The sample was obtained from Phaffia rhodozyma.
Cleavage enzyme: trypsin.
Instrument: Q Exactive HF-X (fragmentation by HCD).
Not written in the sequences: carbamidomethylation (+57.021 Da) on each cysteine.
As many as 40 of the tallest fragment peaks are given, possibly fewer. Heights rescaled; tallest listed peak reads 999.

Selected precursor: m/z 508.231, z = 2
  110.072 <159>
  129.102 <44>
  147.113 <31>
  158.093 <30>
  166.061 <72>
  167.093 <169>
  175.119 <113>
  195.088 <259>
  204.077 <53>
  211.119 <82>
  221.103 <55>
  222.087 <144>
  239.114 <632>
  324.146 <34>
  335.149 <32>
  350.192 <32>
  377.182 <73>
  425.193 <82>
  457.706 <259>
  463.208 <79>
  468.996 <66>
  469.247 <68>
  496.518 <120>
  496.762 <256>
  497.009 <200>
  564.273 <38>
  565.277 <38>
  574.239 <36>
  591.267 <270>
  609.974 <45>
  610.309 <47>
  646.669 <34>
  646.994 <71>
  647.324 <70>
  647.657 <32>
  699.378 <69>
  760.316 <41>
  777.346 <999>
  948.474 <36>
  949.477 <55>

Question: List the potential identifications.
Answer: THWQQCR 0.99

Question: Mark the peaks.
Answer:
Imm-H: 110.072
y1-NH3: 158.093
y1: 175.119
a2: 211.119
b2-H2O: 221.103
b2: 239.114
HW internal: 324.146
y2: 335.149
b3: 425.193
y6++: 457.706
y3: 463.208
y4-NH3: 574.239
y4: 591.267
y5-NH3: 760.316
y5: 777.346

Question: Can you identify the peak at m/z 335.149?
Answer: Ion y2 is the peak at m/z 335.149: the last 2 residues (CR), charge 1+.

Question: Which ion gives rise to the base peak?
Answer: m/z 777.346 is labelled y5, which refers to the last 5 residues (WQQCR), charge 1+.

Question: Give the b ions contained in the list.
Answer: b2 and b3.